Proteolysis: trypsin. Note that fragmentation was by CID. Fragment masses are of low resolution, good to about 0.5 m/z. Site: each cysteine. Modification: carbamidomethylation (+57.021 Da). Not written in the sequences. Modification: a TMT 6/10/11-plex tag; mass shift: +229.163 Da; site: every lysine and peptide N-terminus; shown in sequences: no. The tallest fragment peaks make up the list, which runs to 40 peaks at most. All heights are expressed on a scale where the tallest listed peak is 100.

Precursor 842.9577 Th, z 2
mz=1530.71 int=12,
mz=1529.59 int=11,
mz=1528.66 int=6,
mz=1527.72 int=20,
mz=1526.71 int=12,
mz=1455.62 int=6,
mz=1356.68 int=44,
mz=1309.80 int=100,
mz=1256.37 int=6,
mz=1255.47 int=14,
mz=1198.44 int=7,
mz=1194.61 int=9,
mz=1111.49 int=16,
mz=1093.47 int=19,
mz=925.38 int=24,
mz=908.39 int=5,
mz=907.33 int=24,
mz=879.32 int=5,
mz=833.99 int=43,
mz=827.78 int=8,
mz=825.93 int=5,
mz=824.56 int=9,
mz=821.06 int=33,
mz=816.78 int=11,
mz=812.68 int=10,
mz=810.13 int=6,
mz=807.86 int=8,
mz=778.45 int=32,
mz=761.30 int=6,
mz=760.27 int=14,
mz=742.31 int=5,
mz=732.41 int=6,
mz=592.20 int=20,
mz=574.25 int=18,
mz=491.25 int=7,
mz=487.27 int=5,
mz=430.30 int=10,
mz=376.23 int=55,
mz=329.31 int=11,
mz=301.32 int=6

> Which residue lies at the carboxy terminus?
Lysine (K).

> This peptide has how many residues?
Number of residues: 10.

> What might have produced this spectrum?
VTGSWFWTDK (confidence 99%)

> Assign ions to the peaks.
301.32  a1
329.31  b1
376.23  y1
430.30  b2
487.27  b3
491.25  y2
574.25  b4
592.20  y3
732.41  a5
742.31  b5-18
760.27  b5
778.45  y4
833.99  p-18(2+)
879.32  a6
907.33  b6
925.38  y5
1093.47  b7
1111.49  y6
1194.61  b8
1198.44  y7
1255.47  y8
1256.37  y8+i
1309.80  b9
1356.68  y9

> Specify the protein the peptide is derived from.
G-protein coupled receptor-associated sorting protein 1 (Gprasp1, Q5U4C1), residues 839 to 848.